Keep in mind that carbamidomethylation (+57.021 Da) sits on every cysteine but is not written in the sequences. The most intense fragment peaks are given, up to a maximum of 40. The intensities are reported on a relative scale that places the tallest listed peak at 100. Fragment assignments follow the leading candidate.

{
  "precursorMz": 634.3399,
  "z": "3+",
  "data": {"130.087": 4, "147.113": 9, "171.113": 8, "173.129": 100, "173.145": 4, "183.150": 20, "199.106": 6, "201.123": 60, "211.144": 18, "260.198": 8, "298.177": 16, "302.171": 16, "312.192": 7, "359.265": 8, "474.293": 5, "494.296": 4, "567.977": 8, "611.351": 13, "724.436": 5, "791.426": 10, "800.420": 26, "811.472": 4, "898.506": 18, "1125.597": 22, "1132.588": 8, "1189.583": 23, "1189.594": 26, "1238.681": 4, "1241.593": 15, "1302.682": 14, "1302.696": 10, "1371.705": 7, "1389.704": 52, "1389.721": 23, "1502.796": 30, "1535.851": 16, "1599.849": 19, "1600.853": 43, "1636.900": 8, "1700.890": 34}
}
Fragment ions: a2 (173.13), b2 (201.12), y13 (1389.70), y16 (1700.89), y14 (1502.80), y15^2+ (800.42), y11 (1189.58), y11-CH4SO (1125.60), internal-PL-CO (183.15), y15 (1599.85), y8 (898.51), internal-PL (211.14), b3 (302.17), internal-PLS (298.18), y15-CH4SO (1535.85), y12 (1302.68), y5 (611.35), y15-H2O^2+ (791.43), y1 (147.11), internal-LG (171.11), y3 (359.27), y10 (1132.59), y16-CH4SO (1636.90), y2 (260.20), internal-ITP (312.19), y13-H2O (1371.71), internal-TP (199.11), y4 (474.29), y6 (724.44), y1-NH3 (130.09), y7 (811.47), y12-CH4SO (1238.68), b5-H2O (494.30)
Ranked matches:
1. SITPLSLGSM(+15.99)SSLHDVLK (0.99)
Mods: oxidation on M10; Molecular formula: C82H141N21O28S; Precursor mass error: +0.2 ppm; Explained intensity: 82%; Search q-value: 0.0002; Neutral mass: 1899.998 Da; Residues the ladder does not order: S1-I2, S9-M10

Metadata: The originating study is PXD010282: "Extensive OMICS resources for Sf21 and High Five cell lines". Species in the dataset: Spodoptera frugiperda and Trichoplusia ni. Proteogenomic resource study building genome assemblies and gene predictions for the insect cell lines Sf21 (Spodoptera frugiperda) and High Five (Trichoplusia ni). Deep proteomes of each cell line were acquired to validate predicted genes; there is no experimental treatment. The protease here was trypsin. Fragment m/z values are singly charged equivalents where a charge could be assigned, and as recorded otherwise.